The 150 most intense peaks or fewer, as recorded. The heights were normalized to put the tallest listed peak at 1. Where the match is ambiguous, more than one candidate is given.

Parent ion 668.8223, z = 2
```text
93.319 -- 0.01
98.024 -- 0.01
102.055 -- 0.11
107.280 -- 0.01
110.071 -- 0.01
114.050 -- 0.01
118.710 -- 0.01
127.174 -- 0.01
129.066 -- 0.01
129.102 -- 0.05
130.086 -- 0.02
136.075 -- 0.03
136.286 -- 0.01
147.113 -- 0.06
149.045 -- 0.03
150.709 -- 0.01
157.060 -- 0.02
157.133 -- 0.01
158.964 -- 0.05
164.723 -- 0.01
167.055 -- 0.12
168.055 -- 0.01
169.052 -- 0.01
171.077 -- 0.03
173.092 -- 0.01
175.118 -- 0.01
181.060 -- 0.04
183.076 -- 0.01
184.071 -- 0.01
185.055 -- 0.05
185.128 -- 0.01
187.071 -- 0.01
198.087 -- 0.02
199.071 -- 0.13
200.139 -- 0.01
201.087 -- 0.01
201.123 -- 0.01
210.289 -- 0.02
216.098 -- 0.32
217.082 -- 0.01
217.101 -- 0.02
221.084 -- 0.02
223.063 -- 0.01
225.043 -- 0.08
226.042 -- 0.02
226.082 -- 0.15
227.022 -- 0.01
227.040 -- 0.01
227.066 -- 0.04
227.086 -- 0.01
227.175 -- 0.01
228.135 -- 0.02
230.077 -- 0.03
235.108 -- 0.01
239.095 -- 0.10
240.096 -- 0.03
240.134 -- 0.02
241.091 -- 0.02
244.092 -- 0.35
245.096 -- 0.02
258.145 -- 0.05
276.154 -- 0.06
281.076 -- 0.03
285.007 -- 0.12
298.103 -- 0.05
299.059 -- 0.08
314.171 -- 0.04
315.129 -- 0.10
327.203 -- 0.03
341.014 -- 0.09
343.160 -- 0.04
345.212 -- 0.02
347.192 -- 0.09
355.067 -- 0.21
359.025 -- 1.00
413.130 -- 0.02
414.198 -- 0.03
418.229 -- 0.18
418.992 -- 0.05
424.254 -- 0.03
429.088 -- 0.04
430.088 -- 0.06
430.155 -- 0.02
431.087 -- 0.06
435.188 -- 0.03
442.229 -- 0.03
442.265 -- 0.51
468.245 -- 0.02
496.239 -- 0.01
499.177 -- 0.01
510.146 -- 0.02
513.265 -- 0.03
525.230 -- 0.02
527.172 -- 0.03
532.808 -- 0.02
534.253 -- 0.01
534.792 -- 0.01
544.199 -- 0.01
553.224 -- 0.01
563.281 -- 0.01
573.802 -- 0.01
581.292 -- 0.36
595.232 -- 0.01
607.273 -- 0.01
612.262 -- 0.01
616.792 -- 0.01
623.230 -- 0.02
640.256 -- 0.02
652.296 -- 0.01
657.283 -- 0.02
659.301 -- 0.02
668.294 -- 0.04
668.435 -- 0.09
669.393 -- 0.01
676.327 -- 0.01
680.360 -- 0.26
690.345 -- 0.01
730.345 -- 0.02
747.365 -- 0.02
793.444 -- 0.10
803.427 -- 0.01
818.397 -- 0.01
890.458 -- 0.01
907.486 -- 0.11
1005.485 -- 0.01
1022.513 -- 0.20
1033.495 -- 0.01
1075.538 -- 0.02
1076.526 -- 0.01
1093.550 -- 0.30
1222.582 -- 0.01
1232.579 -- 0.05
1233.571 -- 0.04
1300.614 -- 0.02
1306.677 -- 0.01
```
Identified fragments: 102.055 [immonium E] | 129.102 [y1-H2O] | 130.086 [y1-NH3] | 136.075 [immonium Y] | 147.113 [y1] | 173.092 [int. EA-CO] | 183.076 [int. EA-H2O] | 187.071 [int. AD] | 200.139 [int. NL-CO] | 201.087 [int. EA] | 216.098 [a2] | 217.101 [a2 iso1] | 226.082 [b2-H2O] | 227.066 [b2-NH3] | 228.135 [int. NL] | 230.077 [int. DN] | 235.108 [int. YA] | 244.092 [b2] | 245.096 [b2 iso1] | 258.145 [y2-H2O] | 276.154 [y2] | 298.103 [b3-NH3] | 315.129 [b3] | 327.203 [int. NLV] | 343.160 [int. DNL] | 347.192 [y3] | 413.130 [b4-NH3] | 414.198 [int. ADNL] | 418.229 [y4] | 430.155 [b4] | 435.188 [int. YAAE] | 442.229 [int. DNLV] | 527.172 [b5-NH3] | 544.199 [b5] | 563.281 [y5-H2O] | 581.292 [y5] | 640.256 [b6-NH3] | 657.283 [b6] | 680.360 [y6] | 793.444 [y7] | 890.458 [y8-NH3] | 907.486 [y8] | 1005.485 [y9-NH3] | 1022.513 [y9] | 1075.538 [y10-H2O] | 1076.526 [y10-NH3] | 1093.550 [y10] | 1222.582 [y11]
Likeliest peptide: NEADNLVYAAEK 99%
Modifications: none
Formula: C57H89N15O22
Matched intensity: 47%
Backbone bonds with an ion: 11 of 11
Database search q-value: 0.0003
Protein: Chaperone protein DnaK (dnaK, A0A060HMF2)
Organism: Nitrososphaera viennensis

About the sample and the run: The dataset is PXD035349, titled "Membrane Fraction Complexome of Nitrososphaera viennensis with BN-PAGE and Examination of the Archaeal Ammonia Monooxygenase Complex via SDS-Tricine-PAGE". The sample derives from Nitrososphaera viennensis EN76. Protein cleavage by trypsin. Data acquired on Q Exactive HF. Note that fragments of known charge are reported as if singly charged.